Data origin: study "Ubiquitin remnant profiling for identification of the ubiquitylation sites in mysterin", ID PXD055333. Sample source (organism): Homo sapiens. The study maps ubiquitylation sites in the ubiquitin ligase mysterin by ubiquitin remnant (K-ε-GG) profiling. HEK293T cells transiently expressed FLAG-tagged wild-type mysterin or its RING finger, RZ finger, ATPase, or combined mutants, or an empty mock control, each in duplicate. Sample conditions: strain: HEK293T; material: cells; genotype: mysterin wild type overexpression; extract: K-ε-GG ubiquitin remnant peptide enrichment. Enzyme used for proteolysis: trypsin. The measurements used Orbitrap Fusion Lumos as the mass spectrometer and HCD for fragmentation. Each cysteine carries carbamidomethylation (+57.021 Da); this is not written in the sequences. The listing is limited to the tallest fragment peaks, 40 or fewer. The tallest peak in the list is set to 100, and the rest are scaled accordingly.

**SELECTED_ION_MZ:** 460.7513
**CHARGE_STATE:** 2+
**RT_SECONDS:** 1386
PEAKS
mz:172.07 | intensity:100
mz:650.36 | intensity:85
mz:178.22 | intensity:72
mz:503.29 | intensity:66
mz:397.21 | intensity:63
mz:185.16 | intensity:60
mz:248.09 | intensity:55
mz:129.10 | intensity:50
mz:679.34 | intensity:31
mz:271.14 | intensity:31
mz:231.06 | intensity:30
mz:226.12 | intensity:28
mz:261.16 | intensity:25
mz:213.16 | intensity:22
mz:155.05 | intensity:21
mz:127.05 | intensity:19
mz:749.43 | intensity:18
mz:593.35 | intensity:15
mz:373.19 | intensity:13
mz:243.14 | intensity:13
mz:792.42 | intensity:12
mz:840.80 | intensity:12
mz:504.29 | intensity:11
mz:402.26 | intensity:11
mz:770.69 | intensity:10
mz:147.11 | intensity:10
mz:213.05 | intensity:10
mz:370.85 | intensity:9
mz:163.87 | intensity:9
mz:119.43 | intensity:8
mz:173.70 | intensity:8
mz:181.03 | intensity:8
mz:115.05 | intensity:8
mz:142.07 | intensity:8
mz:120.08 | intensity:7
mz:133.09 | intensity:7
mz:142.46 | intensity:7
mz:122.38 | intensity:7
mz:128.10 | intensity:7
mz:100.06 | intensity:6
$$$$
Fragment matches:
y_1 +K 147.11
y_2 +N 261.16
y_3 +K[GG] 503.29
y_4 +F 650.36
y_5 +V 749.43
b_2 +GN 172.07
b_3 +V 271.14
y_1-H2O 129.10
b_2-NH3 155.05
a_3 243.14
immonium F 120.08
Top hit: GNVFK[GG]NK 99%
Modifications: a diglycine remnant of ubiquitin on K5; Formula: C40H65N13O12; Calculated mass: 919.4876 Da; Precursor error: +0.5 ppm; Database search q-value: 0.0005; Source protein: Large ribosomal subunit protein eL19 (RPL19, P84098); Species: Homo sapiens; Precursor neutral mass: 919.488 Da